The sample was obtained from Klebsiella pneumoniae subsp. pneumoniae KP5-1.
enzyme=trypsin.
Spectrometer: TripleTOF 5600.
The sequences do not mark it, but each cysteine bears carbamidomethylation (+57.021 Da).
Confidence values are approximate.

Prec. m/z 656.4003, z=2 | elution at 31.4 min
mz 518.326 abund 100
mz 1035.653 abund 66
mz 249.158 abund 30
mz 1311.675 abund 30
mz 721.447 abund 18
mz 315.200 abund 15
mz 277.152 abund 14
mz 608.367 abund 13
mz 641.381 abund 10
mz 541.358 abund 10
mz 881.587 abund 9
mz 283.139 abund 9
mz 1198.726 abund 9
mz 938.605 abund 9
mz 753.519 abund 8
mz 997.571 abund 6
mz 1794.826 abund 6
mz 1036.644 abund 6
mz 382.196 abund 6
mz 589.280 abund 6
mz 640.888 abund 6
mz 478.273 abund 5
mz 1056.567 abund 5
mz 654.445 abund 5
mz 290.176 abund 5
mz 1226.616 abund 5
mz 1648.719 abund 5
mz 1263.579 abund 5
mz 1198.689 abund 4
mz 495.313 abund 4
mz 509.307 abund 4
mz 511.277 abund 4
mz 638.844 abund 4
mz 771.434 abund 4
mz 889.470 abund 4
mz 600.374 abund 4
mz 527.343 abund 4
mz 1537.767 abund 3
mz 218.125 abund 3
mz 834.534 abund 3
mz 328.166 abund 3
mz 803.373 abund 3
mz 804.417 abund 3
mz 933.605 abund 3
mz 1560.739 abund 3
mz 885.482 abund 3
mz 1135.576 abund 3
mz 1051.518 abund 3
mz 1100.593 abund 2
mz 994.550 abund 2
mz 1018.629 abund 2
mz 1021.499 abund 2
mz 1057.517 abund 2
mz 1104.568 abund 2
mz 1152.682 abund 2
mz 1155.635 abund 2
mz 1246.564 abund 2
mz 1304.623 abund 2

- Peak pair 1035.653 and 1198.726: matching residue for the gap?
  Observed difference: 163.073. Matching residue: tyrosine (Y). Residue mass: 163.063.

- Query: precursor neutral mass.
  1310.786 Da, which is the difference m/z − 1.00728 multiplied by 2.

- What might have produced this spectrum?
  1. IYPGQVLIIPAK	99%

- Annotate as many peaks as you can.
  249.158 [a2], 277.152 [b2], 283.139 [int(PGQ)], 315.200 [y3], 518.326 [y10++], 541.358 [y5], 608.367 [int(PGQVLI)], 654.445 [y6], 753.519 [y7], 771.434 [b7], 881.587 [y8], 938.605 [y9], 997.571 [b9], 1018.629 [y10-NH3], 1035.653 [y10], 1036.644 [y10 isotope], 1198.726 [y11]

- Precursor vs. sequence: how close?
  That is an error of -7.7 ppm, since the calculated m/z is 656.4054.

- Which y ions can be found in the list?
  y3, y5, y6, y7, y8, y9, y10 and y11.

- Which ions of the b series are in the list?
  b2, b7 and b9.

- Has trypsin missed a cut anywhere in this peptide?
  No site was missed.